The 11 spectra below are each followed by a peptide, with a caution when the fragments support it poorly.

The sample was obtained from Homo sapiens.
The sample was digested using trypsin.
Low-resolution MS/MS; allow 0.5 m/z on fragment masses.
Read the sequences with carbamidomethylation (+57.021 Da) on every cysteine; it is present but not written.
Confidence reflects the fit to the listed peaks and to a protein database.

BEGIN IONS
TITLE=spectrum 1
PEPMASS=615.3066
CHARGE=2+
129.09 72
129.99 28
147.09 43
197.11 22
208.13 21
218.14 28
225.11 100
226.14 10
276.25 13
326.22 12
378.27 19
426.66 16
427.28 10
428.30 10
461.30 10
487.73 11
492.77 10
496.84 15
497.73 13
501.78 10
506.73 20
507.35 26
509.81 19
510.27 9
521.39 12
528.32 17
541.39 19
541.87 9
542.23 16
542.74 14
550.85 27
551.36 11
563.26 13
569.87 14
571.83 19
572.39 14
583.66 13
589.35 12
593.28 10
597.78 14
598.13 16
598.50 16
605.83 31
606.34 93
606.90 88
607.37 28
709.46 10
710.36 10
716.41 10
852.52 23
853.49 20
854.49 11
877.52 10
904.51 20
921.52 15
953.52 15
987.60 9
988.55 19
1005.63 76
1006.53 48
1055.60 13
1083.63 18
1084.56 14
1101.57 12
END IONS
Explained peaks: y1 +K = 147.09, y2 +A = 218.14, y3 +C = 378.27, y4 +E[Methyl] = 521.39, y7 +NRL = 904.51, y8 +T = 1005.63, y9(2+) +H = 571.83, b2 +SH = 225.11, b3 +T = 326.22, b6 +NRL = 709.46, b7 +E[Methyl] = 852.52, b9 +CA = 1083.63, y1-H2O = 129.09, y8-H2O = 987.60, y8-NH3 = 988.55, a2 = 197.11, a9 = 1055.60, parent-H2O(2+) = 606.34, y8+i = 1006.53, b9+i = 1084.56
First choice: SHTNRLE[Methyl]CAK
Conf.: low
Could also be: SHTNR[Methyl]LECAK - very low

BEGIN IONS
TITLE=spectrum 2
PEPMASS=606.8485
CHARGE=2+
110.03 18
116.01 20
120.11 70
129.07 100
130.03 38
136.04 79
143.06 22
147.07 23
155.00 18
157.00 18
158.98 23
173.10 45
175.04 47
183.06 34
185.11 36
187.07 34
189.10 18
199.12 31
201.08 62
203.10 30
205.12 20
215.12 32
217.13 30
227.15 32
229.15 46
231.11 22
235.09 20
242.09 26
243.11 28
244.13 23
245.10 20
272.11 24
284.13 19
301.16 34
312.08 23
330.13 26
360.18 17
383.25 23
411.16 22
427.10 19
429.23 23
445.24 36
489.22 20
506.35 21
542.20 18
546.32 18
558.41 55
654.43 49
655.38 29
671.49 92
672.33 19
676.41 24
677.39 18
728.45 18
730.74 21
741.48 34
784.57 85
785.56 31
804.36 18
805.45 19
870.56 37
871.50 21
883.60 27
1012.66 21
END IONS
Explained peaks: y1 +R[Methyl] = 189.10, y3 +QQ = 445.24, y4 +L = 558.41, y5 +L = 671.49, y6 +L = 784.57, y7 +V = 883.60, y8 +E = 1012.66, b2 +EA = 201.08, b3 +E = 330.13, b4 +V = 429.23, b2-H2O = 183.06, b3-H2O = 312.08, b4-H2O = 411.16, a2 = 173.10, b5 or y9(2+) = 542.20, y5+i = 672.33, y6+i = 785.56
First choice: EAEVLLLQQR[Methyl]
Conf.: moderate

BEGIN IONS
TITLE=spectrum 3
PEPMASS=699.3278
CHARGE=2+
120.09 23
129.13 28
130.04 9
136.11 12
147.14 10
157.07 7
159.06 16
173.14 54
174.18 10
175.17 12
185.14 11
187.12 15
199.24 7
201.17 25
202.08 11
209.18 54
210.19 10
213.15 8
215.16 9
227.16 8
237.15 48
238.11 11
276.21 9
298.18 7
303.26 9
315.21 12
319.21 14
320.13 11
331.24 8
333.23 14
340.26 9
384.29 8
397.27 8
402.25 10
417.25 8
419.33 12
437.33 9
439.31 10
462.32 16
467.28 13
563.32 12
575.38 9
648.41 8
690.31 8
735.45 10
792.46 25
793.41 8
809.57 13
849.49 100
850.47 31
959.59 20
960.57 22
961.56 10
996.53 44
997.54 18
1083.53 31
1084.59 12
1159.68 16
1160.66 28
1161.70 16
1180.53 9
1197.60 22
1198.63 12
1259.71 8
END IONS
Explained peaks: y1 +R = 175.17, y3 +GS = 319.21, y4 +E[Methyl] = 462.32, y5 +L = 575.38, y6 +C = 735.45, y7 +G = 792.46, y8 +G = 849.49, y9 +F = 996.53, y10 +S = 1083.53, y11 +N = 1197.60, b2 +SL = 201.17, b3 +N = 315.21, b4 +S = 402.25, y1-H2O = 157.07, y11-NH3 = 1180.53, b3-NH3 = 298.18, b4-H2O = 384.29, a2 = 173.14, parent-H2O(2+) = 690.31, imm. F = 120.09, y7+i = 793.41, y8+i = 850.47, y9+i = 997.54, y10+i = 1084.59, y11+i = 1198.63
First choice: SLNSFGGCLE[Methyl]GSR
Conf.: high

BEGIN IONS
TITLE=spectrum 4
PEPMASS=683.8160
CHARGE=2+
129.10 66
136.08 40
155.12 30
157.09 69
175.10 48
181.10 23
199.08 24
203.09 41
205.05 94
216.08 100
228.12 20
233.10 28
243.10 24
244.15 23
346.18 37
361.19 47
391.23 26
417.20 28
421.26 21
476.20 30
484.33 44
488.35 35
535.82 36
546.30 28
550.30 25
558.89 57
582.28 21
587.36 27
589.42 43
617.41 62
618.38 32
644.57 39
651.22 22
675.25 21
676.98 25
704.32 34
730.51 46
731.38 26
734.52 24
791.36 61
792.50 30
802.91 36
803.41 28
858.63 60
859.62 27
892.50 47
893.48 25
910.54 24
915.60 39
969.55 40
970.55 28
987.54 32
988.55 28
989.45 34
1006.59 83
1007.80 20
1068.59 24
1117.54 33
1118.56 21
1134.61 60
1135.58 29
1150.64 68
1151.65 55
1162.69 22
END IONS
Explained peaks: y1 +R = 175.10, y4 +D[Methyl]TA = 476.20, y5 +L = 589.42, y6 +D = 704.32, y7 +S = 791.36, y8 +T = 892.50, y9 +N = 1006.59, y10 +Q = 1134.61, b2 +TM = 233.10, b3 +Q = 361.19, y1-H2O = 157.09, y2-H2O = 228.12, a2 = 205.05, y7+i = 792.50, y8+i = 893.48, y10+i = 1135.58
First choice: TMQNTSDLD[Methyl]TAR
Conf.: moderate

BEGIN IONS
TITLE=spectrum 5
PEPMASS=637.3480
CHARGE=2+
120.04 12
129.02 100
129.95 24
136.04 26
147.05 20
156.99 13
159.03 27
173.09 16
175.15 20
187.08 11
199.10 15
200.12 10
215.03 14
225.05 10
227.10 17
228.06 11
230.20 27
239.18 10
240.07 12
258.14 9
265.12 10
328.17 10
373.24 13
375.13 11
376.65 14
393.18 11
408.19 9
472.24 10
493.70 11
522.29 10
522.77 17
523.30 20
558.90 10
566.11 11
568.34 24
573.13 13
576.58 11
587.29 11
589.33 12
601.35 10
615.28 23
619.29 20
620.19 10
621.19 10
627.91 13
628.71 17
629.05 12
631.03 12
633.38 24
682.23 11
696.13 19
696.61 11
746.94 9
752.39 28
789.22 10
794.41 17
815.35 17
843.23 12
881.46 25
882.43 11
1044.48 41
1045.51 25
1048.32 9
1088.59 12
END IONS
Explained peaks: y1 +R = 175.15, y4 +LAL = 472.24, y5 +E[Methyl] = 615.28, y6 +H = 752.39, y6(2+) = 376.65, y7 +E = 881.46, y8 +Y = 1044.48, y8(2+) = 522.77, b2 +TK = 230.20, b3 +Y = 393.18, b4 +E = 522.29, b3-H2O = 375.13, imm. Y = 136.04, y7+i = 882.43, y8+i = 1045.51
First choice: TKYEHE[Methyl]LALR
Conf.: high

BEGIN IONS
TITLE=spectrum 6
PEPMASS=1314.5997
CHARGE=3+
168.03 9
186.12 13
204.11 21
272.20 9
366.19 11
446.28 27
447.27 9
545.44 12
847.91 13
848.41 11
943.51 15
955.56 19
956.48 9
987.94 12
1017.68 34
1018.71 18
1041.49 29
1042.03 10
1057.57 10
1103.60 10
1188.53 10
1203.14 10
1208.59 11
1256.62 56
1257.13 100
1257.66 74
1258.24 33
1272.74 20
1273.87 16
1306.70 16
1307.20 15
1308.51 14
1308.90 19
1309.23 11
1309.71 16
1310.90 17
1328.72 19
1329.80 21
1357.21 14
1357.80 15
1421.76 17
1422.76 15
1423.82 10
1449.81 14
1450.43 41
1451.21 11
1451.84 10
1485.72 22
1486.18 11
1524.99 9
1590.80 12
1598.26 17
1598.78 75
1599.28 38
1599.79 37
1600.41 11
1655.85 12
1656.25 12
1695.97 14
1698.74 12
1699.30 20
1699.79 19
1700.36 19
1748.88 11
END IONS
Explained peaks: y2 +PR = 272.20, y18(2+) = 987.94, y23(2+) = 1208.59, y24(2+) +P = 1257.13, y25(2+) +V = 1306.70, y26(2+) +T = 1357.21, y27(2+) +E = 1421.76, y28(2+) +G = 1450.43, y29(2+) +A = 1485.72, y31(2+) +PE = 1598.78, y32(2+) +N = 1655.85, y33(2+) +S = 1699.30, y34(2+) +V = 1748.88, b3 +WMQ = 446.28, b4 +V = 545.44, b27(2+) = 1329.80, parent-H2O(3+) = 1308.90, b3+i = 447.27
First choice: WMQVSNPEAGETVPGGQAQTGASTESGRQ[Deamidated]EWSSTHPR
Conf.: low
Could also be: WMQVSNPEAGETVPGGQAQ[Deamidated]TGASTESGRQEWSSTHPR - very low; WMQVSNPEAGETVPGGQ[Deamidated]AQTGASTESGRQEWSSTHPR - very low

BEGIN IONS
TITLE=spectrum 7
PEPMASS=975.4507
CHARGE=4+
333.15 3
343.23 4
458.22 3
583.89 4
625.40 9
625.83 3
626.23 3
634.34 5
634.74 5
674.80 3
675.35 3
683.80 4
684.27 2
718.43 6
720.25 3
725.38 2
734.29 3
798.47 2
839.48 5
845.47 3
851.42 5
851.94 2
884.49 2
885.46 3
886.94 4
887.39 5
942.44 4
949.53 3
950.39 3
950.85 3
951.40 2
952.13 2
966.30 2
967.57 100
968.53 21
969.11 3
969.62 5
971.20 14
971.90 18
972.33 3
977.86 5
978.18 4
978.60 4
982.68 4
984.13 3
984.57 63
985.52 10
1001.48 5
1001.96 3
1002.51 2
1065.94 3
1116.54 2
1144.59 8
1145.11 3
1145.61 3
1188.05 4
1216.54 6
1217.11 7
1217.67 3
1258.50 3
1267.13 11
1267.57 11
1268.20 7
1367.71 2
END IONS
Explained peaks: no assignments
First choice: none found

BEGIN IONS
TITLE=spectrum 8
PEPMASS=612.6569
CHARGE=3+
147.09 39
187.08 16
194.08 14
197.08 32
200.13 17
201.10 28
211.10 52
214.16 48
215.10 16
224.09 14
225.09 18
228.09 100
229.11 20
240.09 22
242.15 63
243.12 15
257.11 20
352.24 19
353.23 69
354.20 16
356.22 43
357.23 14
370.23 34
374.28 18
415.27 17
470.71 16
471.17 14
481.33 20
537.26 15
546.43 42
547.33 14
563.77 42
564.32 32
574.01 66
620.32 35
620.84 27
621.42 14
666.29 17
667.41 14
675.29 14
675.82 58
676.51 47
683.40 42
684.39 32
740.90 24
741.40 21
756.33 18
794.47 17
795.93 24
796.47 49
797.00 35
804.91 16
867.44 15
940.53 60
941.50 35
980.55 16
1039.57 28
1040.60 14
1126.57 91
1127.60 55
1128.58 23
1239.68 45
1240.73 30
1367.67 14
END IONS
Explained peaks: no assignments
First choice: unassigned

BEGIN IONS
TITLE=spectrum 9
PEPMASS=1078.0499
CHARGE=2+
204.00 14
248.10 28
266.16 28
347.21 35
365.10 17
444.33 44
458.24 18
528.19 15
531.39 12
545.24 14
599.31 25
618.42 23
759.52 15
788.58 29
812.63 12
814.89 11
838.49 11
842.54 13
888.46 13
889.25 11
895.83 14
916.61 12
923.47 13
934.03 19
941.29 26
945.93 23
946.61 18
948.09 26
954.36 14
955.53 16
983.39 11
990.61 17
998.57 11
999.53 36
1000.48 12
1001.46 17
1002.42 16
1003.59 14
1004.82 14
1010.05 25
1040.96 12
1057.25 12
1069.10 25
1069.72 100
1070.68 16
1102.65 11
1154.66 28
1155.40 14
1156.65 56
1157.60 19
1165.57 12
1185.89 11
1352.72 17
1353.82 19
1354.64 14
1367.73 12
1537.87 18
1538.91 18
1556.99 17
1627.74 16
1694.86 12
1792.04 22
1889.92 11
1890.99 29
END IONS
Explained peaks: y3 +VTK = 347.21, y4 +P = 444.33, y5 +S = 531.39, y6 +S = 618.42, y8 +GL = 788.58, y9 +Q = 916.61, y11 +TH = 1154.66, y15 = 1627.74, y15(2+) = 814.89, y17 +VY = 1889.92, b2 +HK = 266.16, b4 +VY = 528.19, b5 +A = 599.31, b6 +C = 759.52, b8 +E[Methyl]V = 1001.46, b9 +T = 1102.65, b11 +HQ = 1367.73, b13 +GL = 1537.87, b15-NH3 = 1694.86, b17-NH3 = 1890.99, y2 or b2-H2O = 248.10, parent-H2O(2+) = 1069.10, b13+i = 1538.91
First choice: HKVYACE[Methyl]VTHQGLSSPVTK
Conf.: moderate

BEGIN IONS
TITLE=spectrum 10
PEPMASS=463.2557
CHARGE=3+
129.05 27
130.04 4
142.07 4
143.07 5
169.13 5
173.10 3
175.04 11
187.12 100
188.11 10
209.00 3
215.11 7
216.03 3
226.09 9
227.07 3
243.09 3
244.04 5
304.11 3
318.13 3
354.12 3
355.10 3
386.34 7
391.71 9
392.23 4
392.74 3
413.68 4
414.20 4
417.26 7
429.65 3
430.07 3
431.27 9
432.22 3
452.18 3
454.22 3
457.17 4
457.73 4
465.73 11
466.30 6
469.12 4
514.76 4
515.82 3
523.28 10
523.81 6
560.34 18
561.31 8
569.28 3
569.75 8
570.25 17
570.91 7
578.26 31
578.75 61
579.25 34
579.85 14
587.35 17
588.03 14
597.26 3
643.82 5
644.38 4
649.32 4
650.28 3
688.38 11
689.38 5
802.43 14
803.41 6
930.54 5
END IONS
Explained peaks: y1 +R = 175.04, y2 +E[Methyl] = 318.13, y3 +I = 431.27, y4 +E = 560.34, y5 +K = 688.38, y6 +N = 802.43, y7 +K = 930.54, y7(2+) = 465.73, y8(2+) +D = 523.28, y9(2+) +Q = 587.35, y10(2+) +I = 643.82, b2 +TI = 215.11, y3-NH3 = 414.20, y9-H2O(2+) = 578.26, a2 = 187.12, y3+i = 432.22, y4+i = 561.31, y5+i = 689.38, y6+i = 803.41
First choice: TIQDKNKEIE[Methyl]R
Conf.: moderate
Could also be: TIQDKNKE[Methyl]IER - very low

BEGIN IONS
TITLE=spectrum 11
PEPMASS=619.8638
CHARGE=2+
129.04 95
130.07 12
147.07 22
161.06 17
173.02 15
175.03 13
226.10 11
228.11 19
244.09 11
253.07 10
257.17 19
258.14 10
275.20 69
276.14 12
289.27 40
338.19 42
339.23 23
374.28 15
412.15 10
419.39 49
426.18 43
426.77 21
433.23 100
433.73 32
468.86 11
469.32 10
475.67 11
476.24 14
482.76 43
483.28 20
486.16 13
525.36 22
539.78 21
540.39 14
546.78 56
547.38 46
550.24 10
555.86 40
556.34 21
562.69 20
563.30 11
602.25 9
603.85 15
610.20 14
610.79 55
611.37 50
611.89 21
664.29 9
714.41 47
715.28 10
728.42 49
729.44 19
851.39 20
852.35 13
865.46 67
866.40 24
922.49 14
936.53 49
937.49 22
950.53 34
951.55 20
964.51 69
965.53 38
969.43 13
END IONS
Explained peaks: y1 +K = 147.07, y2 +K = 275.20, y3 +V = 374.28, y8 = 969.43, y9(2+) +R = 563.30, b4 = 486.16, b6 +ID[Methyl] = 728.42, b7 +H = 865.46, b8 +V = 964.51, b8(2+) = 482.76, b9(2+) +K = 546.78, y1-H2O = 129.04, y2-H2O = 257.17, b2-NH3 = 253.07, b4-NH3 = 469.32, parent-H2O(2+) = 610.79, b6+i = 729.44, b7+i = 866.40, b8+i = 965.53
First choice: LRSEID[Methyl]HVKK
Conf.: moderate
Could also be: LRSE[Methyl]IDHVKK - very low